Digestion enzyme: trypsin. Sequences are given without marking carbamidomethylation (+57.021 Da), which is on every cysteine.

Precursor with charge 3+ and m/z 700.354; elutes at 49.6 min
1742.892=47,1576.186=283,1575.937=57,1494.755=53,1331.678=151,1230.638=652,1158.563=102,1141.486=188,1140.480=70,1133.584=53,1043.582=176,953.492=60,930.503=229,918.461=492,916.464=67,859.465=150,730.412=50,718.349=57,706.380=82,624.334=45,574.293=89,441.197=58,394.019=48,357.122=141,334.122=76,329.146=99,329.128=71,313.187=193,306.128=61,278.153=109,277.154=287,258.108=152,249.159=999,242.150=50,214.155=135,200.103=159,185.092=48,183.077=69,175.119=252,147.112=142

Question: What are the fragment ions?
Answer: 147.112 (y1), 185.092 (int PS), 200.103 (int AQ), 249.159 (a2), 258.108 (int QE), 277.154 (b2), 278.153 (y2), 313.187 (int IAQ), 329.146 (int AQE), 441.197 (int PDVE), 624.334 (int PSKPDV), 706.380 (y6), 918.461 (y8), 1133.584 (y10), 1230.638 (y11), 1331.678 (y12), 1494.755 (y13)

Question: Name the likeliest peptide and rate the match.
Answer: YIAQEYTPSKPDVESLMK (very strong, 99%)

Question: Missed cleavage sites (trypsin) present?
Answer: No missed sites.

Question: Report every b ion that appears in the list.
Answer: b2.